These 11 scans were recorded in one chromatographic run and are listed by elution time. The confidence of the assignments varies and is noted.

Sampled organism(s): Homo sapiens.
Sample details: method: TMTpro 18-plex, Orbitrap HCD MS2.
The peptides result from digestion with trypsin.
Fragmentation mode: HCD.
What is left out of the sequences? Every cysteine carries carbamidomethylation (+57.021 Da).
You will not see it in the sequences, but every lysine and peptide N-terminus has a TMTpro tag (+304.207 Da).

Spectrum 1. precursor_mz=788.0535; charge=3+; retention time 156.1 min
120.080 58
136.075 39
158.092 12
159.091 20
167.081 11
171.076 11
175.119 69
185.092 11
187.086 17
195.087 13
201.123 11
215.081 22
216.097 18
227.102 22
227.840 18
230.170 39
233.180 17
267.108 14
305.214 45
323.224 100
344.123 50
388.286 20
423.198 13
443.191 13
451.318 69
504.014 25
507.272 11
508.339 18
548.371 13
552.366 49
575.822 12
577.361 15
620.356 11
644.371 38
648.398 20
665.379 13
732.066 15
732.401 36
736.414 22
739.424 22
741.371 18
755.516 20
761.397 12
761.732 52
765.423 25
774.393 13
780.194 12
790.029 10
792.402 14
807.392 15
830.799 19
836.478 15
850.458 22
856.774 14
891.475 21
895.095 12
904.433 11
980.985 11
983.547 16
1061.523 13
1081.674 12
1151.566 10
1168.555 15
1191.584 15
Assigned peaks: 120.08 is imm. F | 305.21 is whole tag | 451.32 is y1+ | 508.34 is y2+ | 577.36 is y3-H3PO4+ | 648.40 is y4-H3PO4+ | 665.38 is b4+ | 736.41 is b5+ | 836.48 is y6-H3PO4+ | 850.46 is b6+ | 983.55 is y7-H3PO4+ | 1168.56 is b9+
Sequence: SVSSANTCGIFSTAS[+79.9663]GK, probability 85%
Organism: Homo sapiens

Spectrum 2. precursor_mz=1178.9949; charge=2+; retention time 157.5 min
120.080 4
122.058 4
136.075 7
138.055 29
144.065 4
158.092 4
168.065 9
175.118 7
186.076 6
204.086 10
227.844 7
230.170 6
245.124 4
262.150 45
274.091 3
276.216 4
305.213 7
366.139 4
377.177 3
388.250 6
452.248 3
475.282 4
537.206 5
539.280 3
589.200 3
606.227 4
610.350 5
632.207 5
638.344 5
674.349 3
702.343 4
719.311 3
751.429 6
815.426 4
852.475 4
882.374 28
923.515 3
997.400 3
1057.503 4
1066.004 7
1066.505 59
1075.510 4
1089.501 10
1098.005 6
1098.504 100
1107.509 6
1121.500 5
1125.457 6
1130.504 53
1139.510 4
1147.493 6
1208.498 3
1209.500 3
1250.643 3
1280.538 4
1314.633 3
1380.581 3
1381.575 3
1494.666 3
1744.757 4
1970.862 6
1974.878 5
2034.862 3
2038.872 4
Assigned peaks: 136.08 is imm. Y | 158.09 is y1-NH3+ | 175.12 is y1+ | 245.12 is y2-NH3+ | 262.15 is y2+ | 305.21 is whole tag | 377.18 is y3+ | 452.25 is b1+ | 475.28 is b2-CH4SO+ | 537.21 is y4+ | 539.28 is b2+ | 606.23 is y5-H3PO4+ | 638.34 is b3-CH4SO+ | 674.35 is a3+ | 702.34 is b3+ | 719.31 is y6-H3PO4+ | 751.43 is b4-CH4SO+ | 815.43 is b4+ | 852.48 is b5-CH4SO+ | 882.37 is y7-H3PO4+ | 923.52 is b6-CH4SO+ | 997.40 is y8-H3PO4+ | 1125.46 is y10-H3PO4+
Sequence: M[+15.9949]SYLTAM[+15.9949]GADYLS[+79.9663]CDSR, probability 99%
Organism: Homo sapiens

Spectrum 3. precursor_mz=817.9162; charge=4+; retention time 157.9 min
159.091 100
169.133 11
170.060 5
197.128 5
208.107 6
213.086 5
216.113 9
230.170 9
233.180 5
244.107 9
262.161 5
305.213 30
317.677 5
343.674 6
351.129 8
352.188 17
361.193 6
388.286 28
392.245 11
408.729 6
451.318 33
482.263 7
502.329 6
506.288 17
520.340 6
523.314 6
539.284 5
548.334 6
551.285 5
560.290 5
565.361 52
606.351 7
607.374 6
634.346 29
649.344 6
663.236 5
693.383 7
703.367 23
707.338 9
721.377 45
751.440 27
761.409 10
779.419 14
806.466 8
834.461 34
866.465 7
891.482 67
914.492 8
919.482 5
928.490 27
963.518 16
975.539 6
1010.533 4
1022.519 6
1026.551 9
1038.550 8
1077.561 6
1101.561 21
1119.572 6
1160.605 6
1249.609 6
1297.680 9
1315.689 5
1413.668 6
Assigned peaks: 159.09 is imm. W | 169.13 is int(PV-CO) | 197.13 is int(PV) | 213.09 is int(PD) | 216.11 is int(GW-CO) | 244.11 is int(GW) | 305.21 is whole tag | 392.25 is b1+ | 451.32 is y1+ | 482.26 is y5++ | 502.33 is int(SK-H2O) | 506.29 is b2+ | 520.34 is int(SK) | 548.33 is y2-NH3+ | 560.29 is y7-H3PO4++ | 565.36 is y2+ | 606.35 is a3+ | 607.37 is int(SSK) | 634.35 is b3+ | 663.24 is int(PVSS[+79.9663]PD) | 693.38 is a4+ | 703.37 is b4-H2O+ | 707.34 is y9++ | 721.38 is b4+ | 751.44 is y3+ | 806.47 is a5+ | 834.46 is b5+ | 866.47 is y4+ | 891.48 is b6+ | 919.48 is b12-H2O++ | 928.49 is b12++ | 963.52 is y5+ | 1026.55 is b14++ | 1077.56 is b7+ | 1119.57 is y7-H3PO4+ | 1249.61 is b9+ | 1315.69 is y9-H3PO4+ | 1413.67 is y9+
Sequence: SNQSLGWGDSSKPVSS[+79.9663]PDWNK, probability 85%; SNQSLGWGDSSKPVS[+79.9663]SPDWNK, probability 10%
Organism: Homo sapiens

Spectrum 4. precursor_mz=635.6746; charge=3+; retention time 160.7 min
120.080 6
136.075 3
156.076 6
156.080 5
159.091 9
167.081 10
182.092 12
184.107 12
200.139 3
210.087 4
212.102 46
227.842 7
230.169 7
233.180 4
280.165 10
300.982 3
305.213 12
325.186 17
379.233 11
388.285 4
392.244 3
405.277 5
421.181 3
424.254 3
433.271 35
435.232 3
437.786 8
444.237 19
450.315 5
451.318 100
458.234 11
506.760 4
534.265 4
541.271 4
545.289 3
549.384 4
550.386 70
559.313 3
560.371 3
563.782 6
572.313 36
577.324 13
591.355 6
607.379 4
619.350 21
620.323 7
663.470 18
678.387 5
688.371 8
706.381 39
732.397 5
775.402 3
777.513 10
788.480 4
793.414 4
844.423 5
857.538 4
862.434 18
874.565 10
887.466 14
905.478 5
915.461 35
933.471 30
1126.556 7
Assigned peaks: 159.09 is imm. W | 184.11 is int(PN-CO) | 212.10 is int(PN) | 305.21 is whole tag | 325.19 is int(PNL) | 405.28 is a1+ | 424.25 is int(PNLV) | 433.27 is b1+ | 437.79 is y5++ | 451.32 is y1+ | 550.39 is y2+ | 591.36 is a2+ | 619.35 is b2+ | 663.47 is y3+ | 678.39 is a3+ | 688.37 is b3-H2O+ | 706.38 is b3+ | 775.40 is b4-H2O+ | 777.51 is y4+ | 793.41 is b4+ | 857.54 is y5-NH3+ | 862.43 is b5-H3PO4+ | 874.57 is y5+ | 933.47 is b6-H3PO4+
Sequence: QWSSS[+79.9663]APNLVK, probability 98%
Organism: Homo sapiens

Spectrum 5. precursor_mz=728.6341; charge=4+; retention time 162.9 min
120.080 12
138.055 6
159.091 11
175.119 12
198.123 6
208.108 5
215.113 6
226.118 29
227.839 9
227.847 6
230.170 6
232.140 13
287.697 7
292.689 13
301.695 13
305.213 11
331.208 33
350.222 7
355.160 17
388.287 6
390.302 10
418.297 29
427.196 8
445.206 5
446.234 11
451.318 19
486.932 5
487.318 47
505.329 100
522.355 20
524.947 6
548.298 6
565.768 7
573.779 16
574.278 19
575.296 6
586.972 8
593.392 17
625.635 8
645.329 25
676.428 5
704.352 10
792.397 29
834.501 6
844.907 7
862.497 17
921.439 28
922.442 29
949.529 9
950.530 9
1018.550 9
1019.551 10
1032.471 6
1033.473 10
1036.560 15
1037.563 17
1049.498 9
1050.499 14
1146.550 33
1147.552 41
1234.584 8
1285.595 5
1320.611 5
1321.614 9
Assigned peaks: 159.09 is imm. W | 305.21 is whole tag | 451.32 is y1+ | 505.33 is y2-NH3+ | 522.36 is y2+ | 548.30 is b2+ | 593.39 is y3+ | 676.43 is y4-CH4SO+ | 704.35 is b4-H3PO4+ | 844.91 is b9++ | 1037.56 is b13-H3PO4++
Sequence: ENSS[+79.9663]PENKNWLLAM[+15.9949]AAK, probability 70%; ENS[+79.9663]SPENKNWLLAM[+15.9949]AAK, probability 20%
Organism: Homo sapiens
Likely also present: LSPPYSSPQEFAQDVGR, charge 3, m/z 728.04; its peaks: 175.12 is y1+ | 232.14 is y2+ | 331.21 is y3+ | 446.23 is y4+ | 645.33 is y6+ | 792.40 is y7+ | 862.50 is b5+ | 921.44 is y8+ | 949.53 is b6+ | 1036.56 is b7+ | 1049.50 is y9+ | 1146.55 is y10+ | 1320.61 is y12+

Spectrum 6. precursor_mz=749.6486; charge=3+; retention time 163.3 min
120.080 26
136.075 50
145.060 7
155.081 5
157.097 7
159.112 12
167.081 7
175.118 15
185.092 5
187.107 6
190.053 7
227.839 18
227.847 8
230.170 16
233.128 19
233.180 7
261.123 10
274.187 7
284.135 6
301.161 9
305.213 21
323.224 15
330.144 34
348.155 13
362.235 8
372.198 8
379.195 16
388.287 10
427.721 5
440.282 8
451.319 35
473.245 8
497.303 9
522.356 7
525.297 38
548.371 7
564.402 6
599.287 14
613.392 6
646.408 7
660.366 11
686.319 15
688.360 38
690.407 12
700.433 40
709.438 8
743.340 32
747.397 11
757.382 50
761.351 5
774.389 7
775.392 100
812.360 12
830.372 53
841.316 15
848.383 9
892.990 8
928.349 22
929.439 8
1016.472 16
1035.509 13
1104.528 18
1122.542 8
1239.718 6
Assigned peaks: 136.08 is imm. Y | 145.06 is int(GS) | 157.10 is int(SP-CO) | 159.11 is int(SV-CO) | 167.08 is int(SP-H2O) | 175.12 is y1+ | 185.09 is int(SP) | 187.11 is int(SV) | 233.13 is int(PY-CO) | 261.12 is int(PY) | 301.16 is y3-H3PO4+ | 305.21 is whole tag | 330.14 is int(YSP-H2O) | 348.16 is int(YSP) | 362.24 is b1+ | 372.20 is y4-H3PO4+ | 473.25 is y5-H3PO4+ | 497.30 is a2+ | 525.30 is b2+ | 660.37 is a3+ | 688.36 is b3+ | 747.40 is a4+ | 757.38 is b4-H2O+ | 761.35 is y9-H3PO4+ | 775.39 is b4+ | 841.32 is y9-H2O+ | 928.35 is y10-H3PO4+ | 1035.51 is b6+ | 1104.53 is b7-H2O+ | 1122.54 is b7+
Sequence: GYYSPYSVS[+79.9663]GSGSTAGS[+79.9663]R, probability 40%; GYYSPYSVSGSGS[+79.9663]TAGS[+79.9663]R, probability 35%; GYYSPYSVSGS[+79.9663]GSTAGS[+79.9663]R, probability 20%
Organism: Homo sapiens

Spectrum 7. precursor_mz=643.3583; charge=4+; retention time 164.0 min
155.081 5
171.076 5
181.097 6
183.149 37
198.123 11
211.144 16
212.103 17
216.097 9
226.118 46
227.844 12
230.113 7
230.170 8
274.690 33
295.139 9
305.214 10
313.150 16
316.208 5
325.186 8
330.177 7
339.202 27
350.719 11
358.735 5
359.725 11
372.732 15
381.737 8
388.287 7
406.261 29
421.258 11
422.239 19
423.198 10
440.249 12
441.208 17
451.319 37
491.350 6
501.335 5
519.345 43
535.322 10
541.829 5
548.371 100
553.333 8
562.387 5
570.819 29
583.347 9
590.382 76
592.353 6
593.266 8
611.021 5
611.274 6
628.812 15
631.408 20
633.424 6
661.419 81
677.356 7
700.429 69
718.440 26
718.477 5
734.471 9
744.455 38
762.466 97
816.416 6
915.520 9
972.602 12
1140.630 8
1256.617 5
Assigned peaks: 183.15 is int(PI-CO) | 198.12 is int(PQ-CO) | 211.14 is int(PI) | 212.10 is int(QT-H2O) | 216.10 is int(QS) | 226.12 is int(PQ) | 230.11 is int(QT) | 274.69 is y2++ | 295.14 is int(PQS-H2O) | 305.21 is whole tag | 313.15 is int(PQS) | 316.21 is y3-H3PO4++ | 339.20 is int(PIQ) | 359.73 is y4-H3PO4++ | 406.26 is b1+ | 440.25 is int(TPIQ) | 441.21 is int(PQSQ) | 451.32 is y1+ | 491.35 is a2+ | 501.34 is b2-H2O+ | 519.35 is b2+ | 548.37 is y2+ | 553.33 is int(PIQTL) | 562.39 is a3+ | 590.38 is b3+ | 628.81 is y8++ | 631.41 is y3-H3PO4+ | 633.42 is a4+ | 661.42 is b4+ | 718.44 is y4-H3PO4+ | 734.47 is a5+ | 744.46 is b5-H2O+ | 762.47 is b5+ | 816.42 is y4+ | 972.60 is b7+ | 1256.62 is y8+
Sequence: TIAATPIQTLPQSQST[+79.9663]PK, probability 98%
Organism: Homo sapiens

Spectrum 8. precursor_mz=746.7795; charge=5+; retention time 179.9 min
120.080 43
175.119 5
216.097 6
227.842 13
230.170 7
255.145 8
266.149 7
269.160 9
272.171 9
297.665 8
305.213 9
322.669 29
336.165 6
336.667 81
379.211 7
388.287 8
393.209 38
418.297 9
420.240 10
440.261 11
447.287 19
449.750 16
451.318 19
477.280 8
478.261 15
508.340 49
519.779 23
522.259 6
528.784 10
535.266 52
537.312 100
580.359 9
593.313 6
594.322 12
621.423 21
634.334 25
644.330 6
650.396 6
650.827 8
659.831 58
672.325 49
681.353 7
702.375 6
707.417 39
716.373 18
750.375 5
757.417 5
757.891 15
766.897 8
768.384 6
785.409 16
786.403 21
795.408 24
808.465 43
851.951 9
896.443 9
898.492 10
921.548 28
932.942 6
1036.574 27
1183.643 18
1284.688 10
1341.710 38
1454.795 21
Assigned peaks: 120.08 is imm. F | 305.21 is whole tag | 447.29 is b2+ | 451.32 is y1+ | 508.34 is y2+ | 594.32 is b3+ | 621.42 is y3+ | 681.35 is b4+ | 750.38 is b5-H2O+ | 768.38 is b5+ | 896.44 is b6+
Sequence: AAM[+15.9949]SSQFANEDTESQKFLT[+79.9663]NGFLGK, probability 45%; AAM[+15.9949]SSQFANEDTES[+79.9663]QKFLTNGFLGK, probability 30%; AAM[+15.9949]SSQFANEDT[+79.9663]ESQKFLTNGFLGK, probability 15%
Organism: Homo sapiens

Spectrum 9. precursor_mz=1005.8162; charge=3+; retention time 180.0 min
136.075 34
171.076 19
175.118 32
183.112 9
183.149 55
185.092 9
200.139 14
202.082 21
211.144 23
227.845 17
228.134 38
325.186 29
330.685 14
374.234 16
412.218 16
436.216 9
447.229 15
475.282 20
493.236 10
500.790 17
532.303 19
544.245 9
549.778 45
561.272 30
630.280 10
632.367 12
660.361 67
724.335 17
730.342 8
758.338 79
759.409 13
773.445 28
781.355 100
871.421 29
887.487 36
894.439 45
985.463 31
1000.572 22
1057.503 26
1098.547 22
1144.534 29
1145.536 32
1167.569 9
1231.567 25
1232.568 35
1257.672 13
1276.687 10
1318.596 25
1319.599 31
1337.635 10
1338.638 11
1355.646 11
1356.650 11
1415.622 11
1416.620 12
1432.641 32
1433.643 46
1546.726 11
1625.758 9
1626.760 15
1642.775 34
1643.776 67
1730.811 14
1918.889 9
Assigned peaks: 136.08 is imm. Y | 175.12 is y1+ | 183.15 is int(PI-CO) | 185.09 is int(SP) | 200.14 is int(LN-CO) | 202.08 is int(NS) | 211.14 is int(PI) | 228.13 is int(LN) | 325.19 is int(PIN) | 412.22 is int(SPIN) | 447.23 is y4+ | 475.28 is b2-H3PO4+ | 532.30 is b3-H3PO4+ | 544.25 is y5-NH3+ | 561.27 is y5+ | 630.28 is b3+ | 660.36 is b4-H3PO4+ | 724.34 is y6+ | 730.34 is a4+ | 758.34 is b4+ | 773.45 is b5-H3PO4+ | 781.36 is y7+ | 871.42 is b5+ | 887.49 is b6-H3PO4+ | 894.44 is y8+ | 985.46 is b6+ | 1000.57 is b7-H3PO4+ | 1057.50 is y9+ | 1098.55 is b7+ | 1144.53 is y10+ | 1145.54 is y10+ isotope | 1167.57 is b8-H2O+ | 1231.57 is y11+ | 1232.57 is y11+ isotope | 1318.60 is y12+ | 1319.60 is y12+ isotope | 1355.65 is b10-H2O+ | 1356.65 is b10-H2O+ isotope | 1415.62 is y13-NH3+ | 1416.62 is y13-NH3+ isotope | 1432.64 is y13+ | 1433.64 is y13+ isotope | 1625.76 is y15-NH3+ | 1626.76 is y15-NH3+ isotope | 1642.78 is y15+
Sequence: S[+79.9663]TGQLNLSTSPINSSSYLGYNSNAR, probability 90%; ST[+79.9663]GQLNLSTSPINSSSYLGYNSNAR, probability 5%
Organism: Homo sapiens

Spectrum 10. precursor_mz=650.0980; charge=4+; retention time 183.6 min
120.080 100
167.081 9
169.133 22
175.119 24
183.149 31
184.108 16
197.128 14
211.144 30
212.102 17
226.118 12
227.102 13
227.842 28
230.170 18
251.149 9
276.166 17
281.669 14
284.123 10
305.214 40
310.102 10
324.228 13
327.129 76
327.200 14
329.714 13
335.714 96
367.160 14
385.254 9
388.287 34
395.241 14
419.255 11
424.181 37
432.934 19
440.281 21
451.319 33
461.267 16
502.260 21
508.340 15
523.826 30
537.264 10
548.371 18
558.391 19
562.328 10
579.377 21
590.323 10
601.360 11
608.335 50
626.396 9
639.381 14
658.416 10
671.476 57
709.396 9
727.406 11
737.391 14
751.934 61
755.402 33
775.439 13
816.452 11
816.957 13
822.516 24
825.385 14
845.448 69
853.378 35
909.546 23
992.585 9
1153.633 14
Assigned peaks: 120.08 is imm. F | 175.12 is y1+ | 276.17 is y2+ | 305.21 is whole tag | 461.27 is b2-H3PO4+ | 502.26 is y4+ | 608.34 is b3-H3PO4+ | 639.38 is y8++ | 658.42 is int(PQK) | 751.93 is y10++ | 755.40 is b4-H3PO4+ | 816.45 is y11++ | 816.96 is y11++ isotope | 825.39 is a4+ | 845.45 is y7+ | 853.38 is b4+
Sequence: SS[+79.9663]FFIEPQKPVFPETR, probability 80%; S[+79.9663]SFFIEPQKPVFPETR, probability 20%
Organism: Homo sapiens

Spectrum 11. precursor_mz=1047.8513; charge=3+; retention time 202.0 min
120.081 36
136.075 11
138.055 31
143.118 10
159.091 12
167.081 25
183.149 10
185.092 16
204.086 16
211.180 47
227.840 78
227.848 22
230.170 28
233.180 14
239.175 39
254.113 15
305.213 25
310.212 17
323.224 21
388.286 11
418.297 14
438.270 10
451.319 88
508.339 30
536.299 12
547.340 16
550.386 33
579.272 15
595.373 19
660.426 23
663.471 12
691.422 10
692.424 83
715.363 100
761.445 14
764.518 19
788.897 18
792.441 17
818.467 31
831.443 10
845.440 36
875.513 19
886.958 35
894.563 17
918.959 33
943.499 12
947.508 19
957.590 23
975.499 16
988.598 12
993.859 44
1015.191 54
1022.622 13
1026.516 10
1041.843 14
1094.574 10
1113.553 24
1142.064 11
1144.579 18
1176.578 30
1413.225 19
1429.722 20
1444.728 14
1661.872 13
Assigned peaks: 120.08 is imm. F | 167.08 is int(SP-H2O) | 185.09 is int(SP) | 305.21 is whole tag | 451.32 is y1+ | 508.34 is y2+ | 536.30 is b3+ | 595.37 is y3+ | 692.42 is y4+ | 715.36 is b11++ | 761.45 is y5-H3PO4+ | 788.90 is b12++ | 818.47 is y6-H3PO4+ | 845.44 is b13++ | 918.96 is b14++ | 947.51 is y7-H3PO4+ | 975.50 is b15++ | 1015.19 is precursor-H3PO4+++ | 1026.52 is precursor-CH4SO+++ | 1041.84 is precursor-H2O+++ | 1094.57 is y8-H3PO4+ | 1113.55 is b17++ | 1142.06 is b18++ | 1176.58 is b19-H3PO4++ | 1429.72 is b11+
Sequence: SGSPRPTEPTDFLM[+15.9949]LFEGS[+79.9663]PSGK, probability 99%
Organism: Homo sapiens